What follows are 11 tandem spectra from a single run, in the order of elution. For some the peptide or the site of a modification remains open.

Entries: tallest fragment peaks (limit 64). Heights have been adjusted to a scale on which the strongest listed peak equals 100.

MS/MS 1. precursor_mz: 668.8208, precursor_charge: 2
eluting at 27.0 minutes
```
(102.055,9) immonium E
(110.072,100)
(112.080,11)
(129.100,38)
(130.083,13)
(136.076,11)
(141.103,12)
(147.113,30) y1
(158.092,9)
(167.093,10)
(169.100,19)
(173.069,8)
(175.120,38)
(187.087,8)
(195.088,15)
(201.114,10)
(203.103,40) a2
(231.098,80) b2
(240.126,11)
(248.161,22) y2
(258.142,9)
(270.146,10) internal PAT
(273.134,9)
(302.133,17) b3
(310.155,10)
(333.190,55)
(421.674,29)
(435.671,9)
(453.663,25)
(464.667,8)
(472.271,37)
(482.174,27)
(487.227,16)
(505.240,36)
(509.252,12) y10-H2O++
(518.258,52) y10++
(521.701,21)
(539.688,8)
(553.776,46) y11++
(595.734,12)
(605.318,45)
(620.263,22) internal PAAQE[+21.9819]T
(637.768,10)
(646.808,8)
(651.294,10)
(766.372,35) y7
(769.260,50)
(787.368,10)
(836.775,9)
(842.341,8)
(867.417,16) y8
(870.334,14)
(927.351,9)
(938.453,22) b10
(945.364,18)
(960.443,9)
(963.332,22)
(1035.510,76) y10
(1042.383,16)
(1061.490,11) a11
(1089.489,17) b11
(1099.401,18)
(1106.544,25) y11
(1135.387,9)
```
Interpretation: TEAPATPAAQETK, carrying a sodium ion in place of a proton (+21.982 Da) at an undetermined site, strong, 90%
Protein's organism: Gallus gallus
Observed mass: 1335.627 Da

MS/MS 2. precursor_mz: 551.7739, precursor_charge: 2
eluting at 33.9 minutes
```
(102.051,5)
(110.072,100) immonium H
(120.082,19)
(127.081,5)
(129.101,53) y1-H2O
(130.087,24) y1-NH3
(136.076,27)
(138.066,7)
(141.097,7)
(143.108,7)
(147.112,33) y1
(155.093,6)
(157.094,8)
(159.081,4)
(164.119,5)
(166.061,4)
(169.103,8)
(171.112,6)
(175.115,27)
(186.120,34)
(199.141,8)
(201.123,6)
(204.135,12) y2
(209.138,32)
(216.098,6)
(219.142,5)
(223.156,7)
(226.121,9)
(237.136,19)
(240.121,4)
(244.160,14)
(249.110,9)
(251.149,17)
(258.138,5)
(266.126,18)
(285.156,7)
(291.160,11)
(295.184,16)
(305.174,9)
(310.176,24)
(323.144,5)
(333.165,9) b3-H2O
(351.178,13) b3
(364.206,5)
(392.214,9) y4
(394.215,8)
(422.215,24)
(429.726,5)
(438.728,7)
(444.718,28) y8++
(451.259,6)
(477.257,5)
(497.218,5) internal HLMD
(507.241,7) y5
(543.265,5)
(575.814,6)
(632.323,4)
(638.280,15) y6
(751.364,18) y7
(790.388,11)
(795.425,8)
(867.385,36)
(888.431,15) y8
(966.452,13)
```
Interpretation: NVHLMDTSGK as its M+1 isotope, very strong, 99%
Protein's organism: Gallus gallus
Observed mass: 1101.533 Da (M+1 peak)

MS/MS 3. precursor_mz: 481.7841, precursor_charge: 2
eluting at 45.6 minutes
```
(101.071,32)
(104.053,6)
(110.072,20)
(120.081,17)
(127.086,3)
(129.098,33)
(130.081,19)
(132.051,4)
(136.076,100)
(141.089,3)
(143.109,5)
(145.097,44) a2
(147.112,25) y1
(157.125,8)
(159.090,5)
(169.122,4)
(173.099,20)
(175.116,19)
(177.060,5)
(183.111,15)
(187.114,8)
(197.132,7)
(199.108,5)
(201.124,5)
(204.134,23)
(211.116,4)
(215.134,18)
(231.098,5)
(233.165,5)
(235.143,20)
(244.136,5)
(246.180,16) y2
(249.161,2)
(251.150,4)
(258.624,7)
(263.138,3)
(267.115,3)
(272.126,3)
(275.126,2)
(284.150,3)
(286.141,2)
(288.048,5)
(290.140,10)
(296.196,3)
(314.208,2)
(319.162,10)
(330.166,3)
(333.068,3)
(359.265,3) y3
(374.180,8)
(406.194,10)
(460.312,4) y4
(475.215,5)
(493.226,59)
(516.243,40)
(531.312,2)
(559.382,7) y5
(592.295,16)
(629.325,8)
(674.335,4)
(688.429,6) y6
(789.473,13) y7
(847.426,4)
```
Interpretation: TATEVTLVK as its M+1 isotope, strong, 95%
Protein's organism: Gallus gallus
Observed mass: 961.554 Da (M+1 peak)

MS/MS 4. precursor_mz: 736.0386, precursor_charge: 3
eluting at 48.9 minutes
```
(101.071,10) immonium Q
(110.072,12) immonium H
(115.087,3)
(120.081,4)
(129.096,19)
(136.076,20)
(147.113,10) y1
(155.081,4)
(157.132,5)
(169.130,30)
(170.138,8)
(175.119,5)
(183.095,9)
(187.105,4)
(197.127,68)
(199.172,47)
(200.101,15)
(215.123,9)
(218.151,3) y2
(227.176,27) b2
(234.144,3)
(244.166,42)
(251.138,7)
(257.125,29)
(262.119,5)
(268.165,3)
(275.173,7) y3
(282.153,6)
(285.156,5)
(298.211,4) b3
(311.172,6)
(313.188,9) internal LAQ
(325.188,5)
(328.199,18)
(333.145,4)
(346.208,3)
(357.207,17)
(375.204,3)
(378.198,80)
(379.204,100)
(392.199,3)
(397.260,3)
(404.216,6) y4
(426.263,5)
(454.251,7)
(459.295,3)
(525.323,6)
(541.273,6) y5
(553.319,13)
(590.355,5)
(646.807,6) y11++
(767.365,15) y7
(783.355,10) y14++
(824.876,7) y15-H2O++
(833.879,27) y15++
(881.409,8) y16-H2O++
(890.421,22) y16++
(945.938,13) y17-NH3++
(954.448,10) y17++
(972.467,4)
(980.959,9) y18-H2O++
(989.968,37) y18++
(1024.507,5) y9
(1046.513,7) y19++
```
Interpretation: ILAQITGTDHMKEPEHEGAK as its M+1 isotope, very strong, 99%
Observed mass: 2205.094 Da (M+1 peak)

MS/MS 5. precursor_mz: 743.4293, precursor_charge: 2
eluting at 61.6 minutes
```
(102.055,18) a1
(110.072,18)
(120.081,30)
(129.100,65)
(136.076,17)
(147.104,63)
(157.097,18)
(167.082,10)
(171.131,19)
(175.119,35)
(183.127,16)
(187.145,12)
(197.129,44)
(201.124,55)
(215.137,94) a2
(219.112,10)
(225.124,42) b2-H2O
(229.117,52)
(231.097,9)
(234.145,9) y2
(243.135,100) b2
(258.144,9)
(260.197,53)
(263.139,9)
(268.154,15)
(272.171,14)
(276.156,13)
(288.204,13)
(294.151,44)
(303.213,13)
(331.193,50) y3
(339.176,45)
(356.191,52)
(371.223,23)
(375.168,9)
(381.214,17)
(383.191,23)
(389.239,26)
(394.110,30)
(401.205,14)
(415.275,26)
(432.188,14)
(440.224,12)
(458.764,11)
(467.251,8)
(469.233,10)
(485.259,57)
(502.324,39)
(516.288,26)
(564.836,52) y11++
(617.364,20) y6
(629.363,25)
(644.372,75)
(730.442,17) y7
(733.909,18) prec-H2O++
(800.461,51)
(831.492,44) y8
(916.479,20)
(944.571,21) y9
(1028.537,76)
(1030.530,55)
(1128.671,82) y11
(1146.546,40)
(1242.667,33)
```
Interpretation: ELNPSLTLTGKPSK as its M+1 isotope, strong, 85%
Protein's organism: Gallus gallus
Observed mass: 1484.844 Da (M+1 peak)

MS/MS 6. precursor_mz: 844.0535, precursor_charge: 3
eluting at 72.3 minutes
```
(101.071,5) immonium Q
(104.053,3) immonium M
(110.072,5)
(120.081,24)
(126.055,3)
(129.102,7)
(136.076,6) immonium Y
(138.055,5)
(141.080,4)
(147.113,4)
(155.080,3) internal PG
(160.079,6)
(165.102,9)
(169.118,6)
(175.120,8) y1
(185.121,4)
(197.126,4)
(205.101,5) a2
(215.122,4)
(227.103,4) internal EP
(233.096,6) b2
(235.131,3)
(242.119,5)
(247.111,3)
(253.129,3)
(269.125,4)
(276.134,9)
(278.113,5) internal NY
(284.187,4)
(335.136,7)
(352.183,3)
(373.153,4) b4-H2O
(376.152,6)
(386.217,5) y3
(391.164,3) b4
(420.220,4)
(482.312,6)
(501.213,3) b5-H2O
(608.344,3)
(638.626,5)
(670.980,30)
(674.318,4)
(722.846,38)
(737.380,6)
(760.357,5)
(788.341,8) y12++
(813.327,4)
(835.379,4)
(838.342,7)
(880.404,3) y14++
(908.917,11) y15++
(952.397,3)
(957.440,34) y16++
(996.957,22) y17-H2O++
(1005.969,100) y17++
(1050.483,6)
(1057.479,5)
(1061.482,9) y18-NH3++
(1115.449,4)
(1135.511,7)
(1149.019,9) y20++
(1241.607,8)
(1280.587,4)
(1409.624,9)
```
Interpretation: MTGTQPPGAIGYENYYDREPNR as its M+1 isotope, strong, 90%
Protein's organism: Gallus gallus
Observed mass: 2529.139 Da (M+1 peak)

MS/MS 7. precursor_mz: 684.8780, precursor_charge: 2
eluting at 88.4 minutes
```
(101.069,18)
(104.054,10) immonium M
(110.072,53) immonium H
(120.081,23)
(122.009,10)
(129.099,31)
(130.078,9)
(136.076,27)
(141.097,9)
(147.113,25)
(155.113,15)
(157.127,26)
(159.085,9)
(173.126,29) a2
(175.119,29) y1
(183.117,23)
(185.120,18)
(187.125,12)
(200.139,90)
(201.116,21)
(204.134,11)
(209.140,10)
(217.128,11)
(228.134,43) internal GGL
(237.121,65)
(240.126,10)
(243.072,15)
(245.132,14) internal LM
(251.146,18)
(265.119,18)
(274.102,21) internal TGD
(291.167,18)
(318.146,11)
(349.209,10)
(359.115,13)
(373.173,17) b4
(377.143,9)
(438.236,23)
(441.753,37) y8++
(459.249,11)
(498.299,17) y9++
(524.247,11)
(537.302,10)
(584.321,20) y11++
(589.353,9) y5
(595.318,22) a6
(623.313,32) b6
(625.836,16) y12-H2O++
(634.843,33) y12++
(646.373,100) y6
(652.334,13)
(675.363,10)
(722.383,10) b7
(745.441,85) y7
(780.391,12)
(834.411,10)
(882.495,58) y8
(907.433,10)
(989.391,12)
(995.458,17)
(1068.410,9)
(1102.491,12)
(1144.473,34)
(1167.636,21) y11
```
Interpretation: VTGDLHVGGLMLR as its M+1 isotope, very strong, 99%
Protein's organism: Gallus gallus
Observed mass: 1367.741 Da (M+1 peak)

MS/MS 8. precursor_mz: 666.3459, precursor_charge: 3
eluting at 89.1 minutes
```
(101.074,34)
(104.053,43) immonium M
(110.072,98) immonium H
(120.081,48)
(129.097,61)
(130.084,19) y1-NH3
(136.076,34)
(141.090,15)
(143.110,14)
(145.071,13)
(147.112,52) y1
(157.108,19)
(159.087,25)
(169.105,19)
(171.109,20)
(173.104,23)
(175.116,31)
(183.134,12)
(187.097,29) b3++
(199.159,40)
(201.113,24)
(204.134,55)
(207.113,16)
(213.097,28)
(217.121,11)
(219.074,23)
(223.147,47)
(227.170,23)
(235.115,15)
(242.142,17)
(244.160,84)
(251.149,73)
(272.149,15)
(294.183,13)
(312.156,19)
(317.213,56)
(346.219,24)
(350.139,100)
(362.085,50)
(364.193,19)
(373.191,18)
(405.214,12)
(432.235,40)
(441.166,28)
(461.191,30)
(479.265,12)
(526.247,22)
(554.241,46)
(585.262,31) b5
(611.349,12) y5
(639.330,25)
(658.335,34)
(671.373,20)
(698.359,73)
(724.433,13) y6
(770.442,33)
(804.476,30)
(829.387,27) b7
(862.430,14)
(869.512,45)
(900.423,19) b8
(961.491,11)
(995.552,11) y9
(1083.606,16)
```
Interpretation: SREPDLMATN[+0.9840]GVIHVIDK as its M+1 isotope, moderate, 70%
Observed mass: 1996.016 Da (M+1 peak)

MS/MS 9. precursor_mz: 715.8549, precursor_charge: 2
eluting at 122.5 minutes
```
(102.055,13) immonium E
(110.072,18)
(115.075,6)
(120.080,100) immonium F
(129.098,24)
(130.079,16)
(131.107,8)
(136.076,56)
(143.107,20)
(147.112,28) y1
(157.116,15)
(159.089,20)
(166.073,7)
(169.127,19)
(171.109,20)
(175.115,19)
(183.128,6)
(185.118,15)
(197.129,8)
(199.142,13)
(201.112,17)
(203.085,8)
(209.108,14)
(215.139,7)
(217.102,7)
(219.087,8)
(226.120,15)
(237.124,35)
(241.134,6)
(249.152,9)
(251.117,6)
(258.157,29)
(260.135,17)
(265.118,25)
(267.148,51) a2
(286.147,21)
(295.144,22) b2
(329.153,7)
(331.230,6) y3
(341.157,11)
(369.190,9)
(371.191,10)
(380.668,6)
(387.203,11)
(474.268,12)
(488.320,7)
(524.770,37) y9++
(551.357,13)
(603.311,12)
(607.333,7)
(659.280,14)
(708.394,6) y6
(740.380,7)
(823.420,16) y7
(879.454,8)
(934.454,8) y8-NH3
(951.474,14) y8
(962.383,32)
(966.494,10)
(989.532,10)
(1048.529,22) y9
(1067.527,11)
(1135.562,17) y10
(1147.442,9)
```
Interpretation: FFSPQDTFEALK as its M+1 isotope, very strong, 99%
Observed mass: 1429.695 Da (M+1 peak)

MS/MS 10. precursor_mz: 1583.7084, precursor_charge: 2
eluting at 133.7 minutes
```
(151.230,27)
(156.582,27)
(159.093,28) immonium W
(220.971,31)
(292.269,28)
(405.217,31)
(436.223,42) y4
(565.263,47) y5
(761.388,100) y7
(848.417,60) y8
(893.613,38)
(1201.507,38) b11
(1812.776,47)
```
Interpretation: AFAWGMGTNHQLGTGEEEDVWSPVEMTGK as its M+2 isotope, weak, 60%
Observed mass: 3165.402 Da (M+2 peak)

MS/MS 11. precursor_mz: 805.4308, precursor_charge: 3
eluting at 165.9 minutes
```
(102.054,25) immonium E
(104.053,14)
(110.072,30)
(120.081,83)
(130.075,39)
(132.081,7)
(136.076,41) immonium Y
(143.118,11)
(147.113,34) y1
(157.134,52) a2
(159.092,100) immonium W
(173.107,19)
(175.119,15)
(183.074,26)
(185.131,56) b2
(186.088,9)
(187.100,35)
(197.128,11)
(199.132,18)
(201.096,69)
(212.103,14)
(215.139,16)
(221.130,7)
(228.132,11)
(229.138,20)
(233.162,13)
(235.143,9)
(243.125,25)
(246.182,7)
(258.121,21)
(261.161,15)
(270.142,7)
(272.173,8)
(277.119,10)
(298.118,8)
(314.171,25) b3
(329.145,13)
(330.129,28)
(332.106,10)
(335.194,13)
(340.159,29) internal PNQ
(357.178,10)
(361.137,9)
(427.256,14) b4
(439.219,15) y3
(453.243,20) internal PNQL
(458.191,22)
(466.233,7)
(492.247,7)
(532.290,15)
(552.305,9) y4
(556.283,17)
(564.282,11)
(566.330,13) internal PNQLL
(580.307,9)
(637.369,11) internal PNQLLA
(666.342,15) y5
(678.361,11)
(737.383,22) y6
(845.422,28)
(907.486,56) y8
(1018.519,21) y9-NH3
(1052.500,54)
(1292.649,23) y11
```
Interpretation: AIELEPNQLLAWQGLANLYEK as its M+1 isotope, strong, 95%
Protein's organism: Gallus gallus
Observed mass: 2413.271 Da (M+1 peak)

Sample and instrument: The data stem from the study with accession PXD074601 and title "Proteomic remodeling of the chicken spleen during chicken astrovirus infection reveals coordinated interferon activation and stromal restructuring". Species sampled: Gallus gallus. The study asks how chicken astrovirus infection, linked to white chick syndrome, changes the spleen proteome. Twenty-one-day-old specific-pathogen-free White Leghorn chickens were orally infected with the virus or given PBS, and spleens taken 4 days later were compared by label-free quantitative proteomics and integrated with earlier RNA-seq data. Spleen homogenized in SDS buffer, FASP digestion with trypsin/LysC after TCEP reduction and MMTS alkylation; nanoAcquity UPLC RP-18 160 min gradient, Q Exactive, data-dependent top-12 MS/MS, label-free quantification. Sample conditions: strain: specific-pathogen-free White Leghorn; material: spleen; time: 4 days post-infection. Digestion of the proteins employed trypsin. The instrument used was Q Exactive.